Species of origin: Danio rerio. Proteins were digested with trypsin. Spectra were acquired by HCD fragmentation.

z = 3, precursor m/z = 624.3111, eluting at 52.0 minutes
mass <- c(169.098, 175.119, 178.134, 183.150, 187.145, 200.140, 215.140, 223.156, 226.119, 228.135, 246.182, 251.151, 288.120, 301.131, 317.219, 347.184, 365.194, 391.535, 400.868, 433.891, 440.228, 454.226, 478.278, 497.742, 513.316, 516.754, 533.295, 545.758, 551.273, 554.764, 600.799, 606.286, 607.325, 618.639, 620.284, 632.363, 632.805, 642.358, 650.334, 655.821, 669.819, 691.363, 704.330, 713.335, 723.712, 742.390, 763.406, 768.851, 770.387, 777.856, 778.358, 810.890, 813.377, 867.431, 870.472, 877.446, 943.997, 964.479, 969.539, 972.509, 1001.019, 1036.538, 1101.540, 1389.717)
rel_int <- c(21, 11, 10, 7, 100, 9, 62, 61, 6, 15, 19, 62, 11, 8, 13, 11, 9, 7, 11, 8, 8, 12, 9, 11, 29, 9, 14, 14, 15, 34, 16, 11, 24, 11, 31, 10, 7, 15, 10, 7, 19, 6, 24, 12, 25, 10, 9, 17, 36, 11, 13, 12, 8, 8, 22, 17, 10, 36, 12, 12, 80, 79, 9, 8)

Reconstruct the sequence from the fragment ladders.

Taking the precursor at m/z 624.3111 with its charge of 3+, we get a neutral mass of 1869.911 Da.

The y series goes from the C-terminus, and its starting value is water plus a proton (19.018):
y2 246.182: +227.164 = a gap, perhaps K + V
y3 317.219: +71.037 = A
y5 533.295: +216.076 = a gap, perhaps C + L/I, or D + T, or E + S
y6 632.363: +99.068 = V
y7 763.406: +131.043 = M
y8 877.446: +114.040 = N
y9 964.479: +87.033 = S
y10 1101.540: +137.061 = H
What is left from the last y ion to MH+: 769.38 = unidentified residues

b series | from N-terminus | start H+ (1.007):
b2 251.151: +250.144 = a gap, perhaps H + L/I
b3 365.194: +114.043 = N
b4 478.278: +113.084 = L/I
b5 607.325: +129.047 = E
b6 770.387: +163.062 = Y

From these steps alone: (250.144 Da)NLEYHSNMV(216.076 Da)A(227.164 Da). Read L as L or I.

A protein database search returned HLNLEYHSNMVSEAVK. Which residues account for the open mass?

The gap of 250.144 is HL, calculated 250.143.
The gap of 216.076 is SE, calculated 216.075.
The gap of 227.164 is VK, calculated 227.163.
The peptide's calculated mass is 1869.904 Da.

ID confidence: 99%
Labelled peaks: b2 (251.151) | a2 (223.156) | b6 (770.387) | y9 (964.479) | b9++ (554.764) | b10++ (620.284) | b5 (607.325) | b12-H2O++ (704.330) | y2 (246.182) | b11++ (669.819) | b13-H2O++ (768.851) | y8 (877.446) | internal LN (228.135) | y10++ (551.273) | b9-H2O++ (545.758) | y5 (533.295) | y3 (317.219) | b13++ M+1 (778.358) | b12++ (713.335) | b7++ (454.226) | y14++ (810.890) | internal SEA (288.120) | b3-H2O (347.184) | prec-NH3+++ (618.639) | b13++ (777.856) | b8++ (497.742) | y6 (632.363) | a6 (742.390) | y7 (763.406) | b4 (478.278) | y10 (1101.540) | b3 (365.194) | internal LN-CO (200.140) | b14++ (813.377) | internal YH (301.131) | y15++ (867.431) | y11++ (632.805)
Likely interfering peptide: TILPAGGGGQVRPGHEVVEEPIQR/4 at m/z 624.84, with y1 (175.119) | b2 (215.140) | y4 (513.316) | y5 (642.358) | y7 (870.472) | y8 (969.539) | y12 (1389.717)